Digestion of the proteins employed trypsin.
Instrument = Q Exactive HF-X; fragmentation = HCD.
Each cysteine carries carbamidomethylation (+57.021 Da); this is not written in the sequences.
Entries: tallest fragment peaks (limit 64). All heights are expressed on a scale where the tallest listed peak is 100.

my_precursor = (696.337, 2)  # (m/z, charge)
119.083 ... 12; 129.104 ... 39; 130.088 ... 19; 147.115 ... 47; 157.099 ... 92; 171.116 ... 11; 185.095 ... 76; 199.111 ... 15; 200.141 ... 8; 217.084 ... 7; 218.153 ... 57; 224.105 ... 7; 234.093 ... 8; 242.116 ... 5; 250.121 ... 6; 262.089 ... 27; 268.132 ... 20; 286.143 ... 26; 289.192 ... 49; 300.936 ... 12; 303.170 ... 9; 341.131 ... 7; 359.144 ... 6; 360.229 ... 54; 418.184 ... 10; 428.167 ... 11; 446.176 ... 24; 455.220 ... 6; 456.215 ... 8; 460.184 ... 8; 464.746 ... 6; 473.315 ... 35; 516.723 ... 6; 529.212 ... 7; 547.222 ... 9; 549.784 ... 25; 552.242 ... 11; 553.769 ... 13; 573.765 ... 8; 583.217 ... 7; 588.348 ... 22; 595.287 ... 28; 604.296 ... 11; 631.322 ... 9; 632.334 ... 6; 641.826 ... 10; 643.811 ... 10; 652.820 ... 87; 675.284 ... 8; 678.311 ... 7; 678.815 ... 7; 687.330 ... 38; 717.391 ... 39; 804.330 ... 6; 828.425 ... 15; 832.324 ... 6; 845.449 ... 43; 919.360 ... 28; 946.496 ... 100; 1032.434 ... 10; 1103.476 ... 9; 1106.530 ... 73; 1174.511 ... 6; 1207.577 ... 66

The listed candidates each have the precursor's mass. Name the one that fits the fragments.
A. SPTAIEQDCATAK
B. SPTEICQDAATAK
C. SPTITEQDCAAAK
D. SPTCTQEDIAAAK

Select D (SPTCTQEDIAAAK).

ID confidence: 99%
Marked peaks: 147.115 [y1]; 218.153 [y2]; 289.192 [y3]; 360.229 [y4]; 473.315 [y5]; 588.348 [y6]; 717.391 [y7]; 845.449 [y8]; 946.496 [y9]; 1106.530 [y10]; 553.769 [y10^2+]; 1207.577 [y11]; 604.296 [y11^2+]; 652.820 [y12^2+]; 185.095 [b2]; 286.143 [b3]; 446.176 [b4]; 547.222 [b5]; 675.284 [b6]; 804.330 [b7]; 919.360 [b8]; 1103.476 [b10]; 1174.511 [b11]; 129.104 [y1-H2O]; 130.088 [y1-NH3]; 200.141 [y2-H2O]; 828.425 [y8-NH3]; 464.746 [y9-H2O^2+]; 595.287 [y11-H2O^2+]; 643.811 [y12-H2O^2+]; 268.132 [b3-H2O]; 428.167 [b4-H2O]; 529.212 [b5-H2O]; 157.099 [a2]; 418.184 [a4]; 687.330 [precursor-H2O^2+]; 171.116 [internal-PT-CO]; 199.111 [internal-PT]; 234.093 [internal-TC-CO]; 262.089 [internal-TC]; 341.131 [internal-PTC-H2O]; 359.144 [internal-PTC]